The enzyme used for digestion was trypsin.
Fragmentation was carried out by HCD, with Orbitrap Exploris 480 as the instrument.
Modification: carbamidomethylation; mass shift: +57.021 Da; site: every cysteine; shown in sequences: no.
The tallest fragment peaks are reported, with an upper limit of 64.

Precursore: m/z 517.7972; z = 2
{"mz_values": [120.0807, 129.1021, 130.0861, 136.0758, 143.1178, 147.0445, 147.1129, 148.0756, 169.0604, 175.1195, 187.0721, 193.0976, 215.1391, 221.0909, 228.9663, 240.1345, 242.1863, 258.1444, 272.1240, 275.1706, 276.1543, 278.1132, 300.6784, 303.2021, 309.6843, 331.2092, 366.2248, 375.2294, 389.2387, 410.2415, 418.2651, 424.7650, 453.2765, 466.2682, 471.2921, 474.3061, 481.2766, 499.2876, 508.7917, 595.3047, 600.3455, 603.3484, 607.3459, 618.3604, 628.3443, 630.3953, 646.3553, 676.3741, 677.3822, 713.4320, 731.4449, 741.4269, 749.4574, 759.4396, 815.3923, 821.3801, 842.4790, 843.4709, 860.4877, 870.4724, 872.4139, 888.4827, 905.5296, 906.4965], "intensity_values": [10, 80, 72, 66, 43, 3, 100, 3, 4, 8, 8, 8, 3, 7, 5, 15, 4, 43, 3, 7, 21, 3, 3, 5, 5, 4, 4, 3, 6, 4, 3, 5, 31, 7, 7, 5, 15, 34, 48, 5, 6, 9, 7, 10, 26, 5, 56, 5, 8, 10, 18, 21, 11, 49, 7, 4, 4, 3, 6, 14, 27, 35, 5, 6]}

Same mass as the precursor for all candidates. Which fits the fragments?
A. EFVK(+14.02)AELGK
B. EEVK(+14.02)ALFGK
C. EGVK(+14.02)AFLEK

C fits best. The number of matched b and y ions is 4 for A, 4 for B and 13 for C.

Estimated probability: 90%
Annotation:
147.1129  y1
276.1543  y2
389.2387  y3
607.3459  y5
749.4574  y6
375.2294  y6^2
424.7650  y7^2
453.2765  y8^2
187.0721  b2
499.2876  b5
646.3553  b6
759.4396  b7
888.4827  b8
129.1021  y1-H2O
130.0861  y1-NH3
731.4449  y6-H2O
366.2248  y6-H2O^2
169.0604  b2-H2O
410.2415  b4-H2O
481.2766  b5-H2O
628.3443  b6-H2O
741.4269  b7-H2O
870.4724  b8-H2O
258.1444  a3
471.2921  a5
618.3604  a6
860.4877  a8
508.7917  parent-H2O^2
242.1863  internal-VK(+14.02)
474.3061  internal-K(+14.02)AFL
120.0807  imm F